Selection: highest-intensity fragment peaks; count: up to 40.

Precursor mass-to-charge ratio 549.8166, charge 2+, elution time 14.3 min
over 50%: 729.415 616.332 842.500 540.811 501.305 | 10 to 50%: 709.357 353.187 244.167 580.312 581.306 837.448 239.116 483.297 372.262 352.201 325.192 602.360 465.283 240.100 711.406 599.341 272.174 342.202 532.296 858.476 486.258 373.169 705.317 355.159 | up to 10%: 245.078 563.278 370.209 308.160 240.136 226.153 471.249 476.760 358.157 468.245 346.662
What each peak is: y2 244.167, y3 372.262, y4 501.305, y5 616.332, y6 729.415, y7 842.500, b3 370.209, b4 483.297, b8²⁺ 476.760, y6-H2O 711.406, b2-H2O 239.116, b2-NH3 240.100, b3-H2O 352.201, b3-NH3 353.187, b4-H2O 465.283, b5-H2O 580.312, b6-H2O 709.357, b7-H2O 837.448, b8-NH3²⁺ 468.245, p-H2O²⁺ 540.811, internal-DE 245.078, internal-ILD 342.202, internal-ILDE 471.249, internal-LDEK 486.258
Assignment: QQILDEKPK
Estimated confidence: almost certain
Alternatives: none close
Calculated mass: 1097.6081 Da | Precursor error: +9.6 ppm | Explained intensity: 80% | Cleavages seen: 7 of 8 | Protein match: 1-phosphatidylinositol 4,5-bisphosphate phosphodiesterase beta-1 (PLCB1, Q9NQ66) | Residues: 1133-1141 | Protein's organism: Homo sapiens | Observed mass: 1097.619 Da | Order not fixed by the main ion series: none

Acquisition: Derived from Homo sapiens. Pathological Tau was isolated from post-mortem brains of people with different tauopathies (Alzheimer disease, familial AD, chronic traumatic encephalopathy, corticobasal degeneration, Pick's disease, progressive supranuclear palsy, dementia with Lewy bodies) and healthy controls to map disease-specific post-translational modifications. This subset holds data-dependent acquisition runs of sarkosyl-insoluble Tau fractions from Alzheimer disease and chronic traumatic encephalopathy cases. Recorded for this sample: material: cerebral cortex; clinical group: Alzheimer disease; extract: sarkosyl-insoluble fraction. For digestion, trypsin was used. Mass spectrometer: timsTOF Pro.